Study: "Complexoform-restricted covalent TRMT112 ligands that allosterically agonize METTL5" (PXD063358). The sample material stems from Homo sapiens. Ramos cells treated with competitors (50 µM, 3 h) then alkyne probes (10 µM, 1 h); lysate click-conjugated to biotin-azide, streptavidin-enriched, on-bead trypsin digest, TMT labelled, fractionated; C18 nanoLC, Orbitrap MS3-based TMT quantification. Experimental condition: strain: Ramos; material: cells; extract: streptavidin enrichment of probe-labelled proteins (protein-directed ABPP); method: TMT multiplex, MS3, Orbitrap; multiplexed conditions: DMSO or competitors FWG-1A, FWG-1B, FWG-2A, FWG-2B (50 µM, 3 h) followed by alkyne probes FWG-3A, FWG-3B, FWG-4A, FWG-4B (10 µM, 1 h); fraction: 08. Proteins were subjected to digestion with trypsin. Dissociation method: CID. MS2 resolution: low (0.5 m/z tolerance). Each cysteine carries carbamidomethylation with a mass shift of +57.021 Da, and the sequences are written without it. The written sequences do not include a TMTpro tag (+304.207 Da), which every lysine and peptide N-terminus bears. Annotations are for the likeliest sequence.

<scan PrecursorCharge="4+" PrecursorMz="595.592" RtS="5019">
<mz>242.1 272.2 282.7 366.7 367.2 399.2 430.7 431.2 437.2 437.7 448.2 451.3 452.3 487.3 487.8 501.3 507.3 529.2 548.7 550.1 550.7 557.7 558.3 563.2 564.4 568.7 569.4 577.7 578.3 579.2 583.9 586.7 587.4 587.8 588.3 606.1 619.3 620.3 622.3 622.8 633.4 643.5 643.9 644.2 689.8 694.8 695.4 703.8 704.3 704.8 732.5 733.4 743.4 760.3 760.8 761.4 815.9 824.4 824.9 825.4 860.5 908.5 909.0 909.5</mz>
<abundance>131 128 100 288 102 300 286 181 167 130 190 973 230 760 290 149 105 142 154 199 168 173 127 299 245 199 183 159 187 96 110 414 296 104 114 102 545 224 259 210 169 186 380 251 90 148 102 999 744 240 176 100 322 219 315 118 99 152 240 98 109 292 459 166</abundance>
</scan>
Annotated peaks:
| m/z | ion |
|---|---|
| 451.3 | y1 |
| 622.3 | y8²⁺ |
| 703.8 | y9²⁺ |
| 760.8 | y10²⁺ |
| 824.4 | y11²⁺ |
| 619.3 | b4 |
| 732.5 | b5 |
| 860.5 | b6 |
| 633.4 | b9²⁺ |
| 689.8 | b10²⁺ |
| 909.0 | b14²⁺ |
| 452.3 | y1 iso1 |
| 620.3 | b4 iso1 |
| 733.4 | b5 iso1 |
Sequence: GTGVIQLYEIQHGDLK
Confidence: very strong
Mods: only the fixed ones; Chemical formula: C95[13C]14H177N23[15N]4O31; Explained intensity: 31%; Backbone bonds with an ion: 9 of 15; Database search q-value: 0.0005; Organism: Homo sapiens; Order not shown by the fragments: G1-V4, Q11-D14